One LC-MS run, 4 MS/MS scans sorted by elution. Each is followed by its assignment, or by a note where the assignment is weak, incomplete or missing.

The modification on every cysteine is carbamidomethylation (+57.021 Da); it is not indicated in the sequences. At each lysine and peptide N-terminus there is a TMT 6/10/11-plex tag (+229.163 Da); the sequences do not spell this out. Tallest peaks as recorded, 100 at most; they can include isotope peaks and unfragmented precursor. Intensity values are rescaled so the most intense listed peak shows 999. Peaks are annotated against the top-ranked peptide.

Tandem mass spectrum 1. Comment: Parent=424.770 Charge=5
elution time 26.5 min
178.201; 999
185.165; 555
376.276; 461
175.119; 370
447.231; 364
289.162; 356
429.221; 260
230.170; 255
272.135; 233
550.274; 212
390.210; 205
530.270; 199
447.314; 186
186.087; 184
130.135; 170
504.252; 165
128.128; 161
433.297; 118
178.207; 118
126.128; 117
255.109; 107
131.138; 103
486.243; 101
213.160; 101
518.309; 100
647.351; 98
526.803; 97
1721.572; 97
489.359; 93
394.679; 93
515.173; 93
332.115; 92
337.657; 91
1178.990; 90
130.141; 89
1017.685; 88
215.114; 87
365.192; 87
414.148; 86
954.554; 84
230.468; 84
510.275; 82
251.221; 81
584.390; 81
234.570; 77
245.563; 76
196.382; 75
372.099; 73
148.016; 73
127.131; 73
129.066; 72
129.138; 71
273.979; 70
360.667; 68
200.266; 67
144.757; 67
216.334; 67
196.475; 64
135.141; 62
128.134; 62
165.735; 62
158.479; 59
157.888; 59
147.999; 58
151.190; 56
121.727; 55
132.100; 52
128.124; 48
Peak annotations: -
Candidate sequences: unidentified

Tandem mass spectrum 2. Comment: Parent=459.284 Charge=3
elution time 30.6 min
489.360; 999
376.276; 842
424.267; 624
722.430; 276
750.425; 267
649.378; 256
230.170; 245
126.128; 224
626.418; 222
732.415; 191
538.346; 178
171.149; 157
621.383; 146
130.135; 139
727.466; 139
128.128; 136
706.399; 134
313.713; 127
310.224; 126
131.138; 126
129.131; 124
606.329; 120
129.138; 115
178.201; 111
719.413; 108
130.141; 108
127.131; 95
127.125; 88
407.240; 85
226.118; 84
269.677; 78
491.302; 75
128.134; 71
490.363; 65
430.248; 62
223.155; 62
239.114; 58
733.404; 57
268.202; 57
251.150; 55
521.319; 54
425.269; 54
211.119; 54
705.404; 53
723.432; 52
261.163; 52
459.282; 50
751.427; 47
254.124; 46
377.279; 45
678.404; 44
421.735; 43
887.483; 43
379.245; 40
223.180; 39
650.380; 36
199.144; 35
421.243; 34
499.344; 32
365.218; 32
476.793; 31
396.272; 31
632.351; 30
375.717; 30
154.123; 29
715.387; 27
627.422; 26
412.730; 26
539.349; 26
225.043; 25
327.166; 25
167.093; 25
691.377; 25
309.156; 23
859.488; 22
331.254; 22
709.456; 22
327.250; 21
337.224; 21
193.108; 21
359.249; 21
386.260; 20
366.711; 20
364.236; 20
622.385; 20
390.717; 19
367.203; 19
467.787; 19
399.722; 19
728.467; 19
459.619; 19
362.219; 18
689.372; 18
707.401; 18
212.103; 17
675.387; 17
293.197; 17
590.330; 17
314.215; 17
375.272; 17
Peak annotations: -
Candidate sequences: unknown

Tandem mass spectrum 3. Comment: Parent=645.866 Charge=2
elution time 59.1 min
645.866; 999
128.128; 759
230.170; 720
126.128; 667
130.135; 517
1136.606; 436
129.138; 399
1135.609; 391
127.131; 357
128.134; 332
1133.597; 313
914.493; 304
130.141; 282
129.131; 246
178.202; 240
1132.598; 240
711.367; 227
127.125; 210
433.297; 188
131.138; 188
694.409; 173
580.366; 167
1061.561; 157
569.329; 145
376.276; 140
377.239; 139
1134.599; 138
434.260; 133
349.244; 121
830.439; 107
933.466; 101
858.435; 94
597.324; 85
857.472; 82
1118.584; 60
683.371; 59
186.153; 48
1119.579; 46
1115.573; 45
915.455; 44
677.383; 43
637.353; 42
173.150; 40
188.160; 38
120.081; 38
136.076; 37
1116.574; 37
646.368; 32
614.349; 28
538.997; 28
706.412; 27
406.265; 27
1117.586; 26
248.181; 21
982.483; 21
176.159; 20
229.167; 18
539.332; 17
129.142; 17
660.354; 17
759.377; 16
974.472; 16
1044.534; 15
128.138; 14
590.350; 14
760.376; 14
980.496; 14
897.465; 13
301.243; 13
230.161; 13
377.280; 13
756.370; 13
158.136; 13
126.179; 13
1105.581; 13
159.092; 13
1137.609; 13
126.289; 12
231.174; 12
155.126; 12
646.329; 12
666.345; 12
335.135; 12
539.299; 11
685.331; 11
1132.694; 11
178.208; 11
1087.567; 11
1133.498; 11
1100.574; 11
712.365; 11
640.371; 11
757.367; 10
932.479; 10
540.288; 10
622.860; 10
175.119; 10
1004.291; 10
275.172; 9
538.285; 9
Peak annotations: -
Candidate sequences: no confident match

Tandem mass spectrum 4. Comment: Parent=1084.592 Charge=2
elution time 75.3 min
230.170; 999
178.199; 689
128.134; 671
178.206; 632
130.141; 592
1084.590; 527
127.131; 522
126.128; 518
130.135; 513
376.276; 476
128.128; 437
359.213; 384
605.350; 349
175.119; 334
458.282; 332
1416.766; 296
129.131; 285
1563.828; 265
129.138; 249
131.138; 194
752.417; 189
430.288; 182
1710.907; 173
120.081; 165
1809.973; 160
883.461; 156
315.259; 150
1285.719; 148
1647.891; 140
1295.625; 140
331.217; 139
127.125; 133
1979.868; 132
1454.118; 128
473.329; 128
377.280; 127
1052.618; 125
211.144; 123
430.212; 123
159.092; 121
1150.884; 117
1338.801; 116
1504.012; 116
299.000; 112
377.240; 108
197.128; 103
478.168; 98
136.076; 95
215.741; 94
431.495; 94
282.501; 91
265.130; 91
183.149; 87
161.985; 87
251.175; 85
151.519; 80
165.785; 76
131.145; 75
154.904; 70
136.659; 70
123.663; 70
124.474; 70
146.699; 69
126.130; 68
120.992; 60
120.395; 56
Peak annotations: 175.119 = y1 +R; 1285.719 = y11; 1416.766 = y12 +M; 1563.828 = y13 +F; 1710.907 = y14 +F; 1809.973 = y15 +V; 359.213 = b1 +E; 458.282 = b2 +V; 605.350 = b3 +F; 752.417 = b4 +F; 883.461 = b5 +M; 1052.618 = y9-H2O; 1295.625 = b9-H2O; 331.217 = a1; 430.288 = a2; 1084.590 = p(2+); 120.081 = imm F; 230.170 = whole tag; 126.128 = reporter; 126.130 = reporter; 127.125 = reporter; 127.131 = reporter; 128.128 = reporter; 128.134 = reporter; 129.131 = reporter; 129.138 = reporter; 130.135 = reporter; 130.141 = reporter; 131.138 = reporter; 131.145 = reporter
Candidate sequences:
1. EVFFMNTQSIVQLVQR (85%)
Calculated monoisotopic mass: 2167.1663 Da; Residues whose order the peaks leave open: N6-Q15

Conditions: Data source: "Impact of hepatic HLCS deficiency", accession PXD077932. The sample under study is from Mus musculus. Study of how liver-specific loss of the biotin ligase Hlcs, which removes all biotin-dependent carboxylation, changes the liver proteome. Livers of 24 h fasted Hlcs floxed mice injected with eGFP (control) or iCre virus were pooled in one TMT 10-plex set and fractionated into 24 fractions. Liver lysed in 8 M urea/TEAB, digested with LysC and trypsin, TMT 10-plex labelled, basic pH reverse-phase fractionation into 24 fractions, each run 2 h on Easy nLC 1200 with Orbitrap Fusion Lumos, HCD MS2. Recorded for this sample: run type: fraction series; material: liver; genotype: Hlcs floxed; time: 24 h fasted; tmt mix: eGFP-injected control and iCre-injected Hlcs liver knockout; fraction: 12. The sample was digested using trypsin. Note that the data were acquired on Orbitrap Fusion Lumos with HCD fragmentation.